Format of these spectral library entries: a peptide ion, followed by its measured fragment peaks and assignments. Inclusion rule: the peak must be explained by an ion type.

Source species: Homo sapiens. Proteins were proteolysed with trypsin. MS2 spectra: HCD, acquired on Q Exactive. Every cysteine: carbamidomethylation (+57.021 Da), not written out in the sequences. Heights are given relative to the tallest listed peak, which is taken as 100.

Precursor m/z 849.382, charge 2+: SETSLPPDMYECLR
136.077,2 immonium Y; 175.119,7 y1; 185.093,2 internal PD-CO; 189.087,11 a2; 199.071,3 b2-H2O; 201.124,4 internal SL; 213.088,5 internal PD; 217.082,32 b2;
290.081,3 internal EC; 300.119,9 b3-H2O; 310.141,3 internal PPD; 318.129,10 b3; 387.152,22 b4-H2O; 405.164,5 b4; 441.184,2 internal PPDM; 448.236,6 y3;
490.254,6 a5; 500.236,9 b5-H2O; 518.246,3 b5; 542.234,14 y8²⁺; 577.280,4 y4; 590.762,80 y9²⁺; 733.290,2 internal PPDMYE; 740.339,6 y5;
871.383,20 y6; 986.407,13 y7; 1083.461,25 y8; 1163.496,6 y9-NH3; 1180.516,100 y9; 1293.590,3 y10
Estimated probability: 0.99

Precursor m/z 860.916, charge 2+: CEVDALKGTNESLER
133.043,7 a1; 175.119,18 y1; 262.086,20 a2; 272.070,4 b2-H2O; 286.140,8 internal VDA; 290.081,56 b2; 361.155,5 a3; 389.150,18 b3;
486.166,5 b4-H2O; 504.177,20 b4; 504.278,13 y4; 517.269,12 y9²⁺; 557.200,4 b5-H2O; 573.812,4 y10²⁺; 575.214,21 b5; 609.330,10 y11²⁺;
633.323,4 y5; 660.305,6 a6; 666.842,5 y12²⁺; 688.302,8 b6; 716.378,14 y13²⁺; 780.901,4 y14²⁺; 848.415,12 y7; 851.917,12 precursor-H2O²⁺;
852.405,23 precursor-NH3²⁺; 887.423,5 y8-H2O; 905.434,100 y8; 1016.508,5 y9-NH3; 1033.529,64 y9; 1146.615,26 y10; 1217.653,16 y11; 1332.679,19 y12;
1431.747,7 y13
Estimated probability: 0.99

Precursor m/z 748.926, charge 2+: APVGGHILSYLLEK
102.056,14 immonium E; 110.072,35 immonium H; 129.103,87 y1-H2O; 130.087,44 y1-NH3; 136.076,100 immonium Y; 141.103,74 a2; 147.113,75 y1; 169.098,77 b2;
250.156,31 b3-H2O; 258.146,88 y2-H2O; 276.156,46 y2; 311.171,42 internal PVGG; 365.194,13 internal GGHI; 389.241,41 y3; 448.231,29 internal PVGGH; 519.271,38 b6;
604.355,15 a7; 615.349,14 y11²⁺; 632.351,14 b7; 665.384,30 y5; 713.414,50 y13²⁺; 745.436,17 b8; 752.418,16 y6; 865.513,17 y7;
995.532,40 b10; 1108.616,29 b11; 1229.691,33 y11
Estimated probability: 0.99

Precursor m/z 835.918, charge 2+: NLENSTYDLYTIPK
102.056,10 immonium E; 129.103,26 y1-H2O; 130.087,8 y1-NH3; 136.076,10 immonium Y; 147.113,15 y1; 200.140,100 a2; 211.108,14 b2-NH3; 215.141,4 internal TI;
226.156,5 y2-H2O; 228.135,40 b2; 244.094,8 internal EN; 244.166,71 y2; 339.166,8 b3-H2O; 340.150,10 b3-NH3; 357.179,30 b3; 357.249,10 y3;
392.185,3 internal YDL; 458.298,5 y4; 621.358,5 y5; 734.444,5 y6; 849.476,9 y7; 1012.531,11 y8; 1113.589,5 y9; 1183.598,5 y10-NH3;
1314.652,5 y11; 1443.694,5 y12
Estimated probability: 0.99

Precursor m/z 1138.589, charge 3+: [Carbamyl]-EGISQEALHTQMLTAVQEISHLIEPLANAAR
110.072,42 immonium H; 173.056,14 b1; 175.119,15 y1; 216.098,5 internal SQ; 225.098,7 internal SH; 230.077,22 b2; 251.151,17 internal LH; 258.108,7 internal QE;
315.167,20 a3; 338.183,8 internal ISH; 343.160,34 b3; 345.140,7 internal SQE; 430.194,5 b4; 602.846,17 y11²⁺; 619.290,5 b11²⁺; 687.295,19 b6;
712.408,88 y7; 758.339,7 b7; 818.890,6 b15-NH3²⁺; 822.443,5 y15-H2O²⁺; 841.452,56 y8; 880.999,8 y16²⁺; 954.535,100 y9; 1067.610,43 y10;
1132.925,14 precursor-NH3³⁺; 1133.252,38 precursor-NH3³⁺ iso1; 1144.597,5 y21-NH3²⁺; 1165.070,5 b21-H2O²⁺; 1203.659,13 y22²⁺; 1204.662,52 y11; 1237.580,6 b11; 1272.169,8 y23²⁺;
1291.703,30 y12; 1292.711,37 y12 iso1; 1404.791,16 y13; 1533.827,7 y14
Estimated probability: 0.90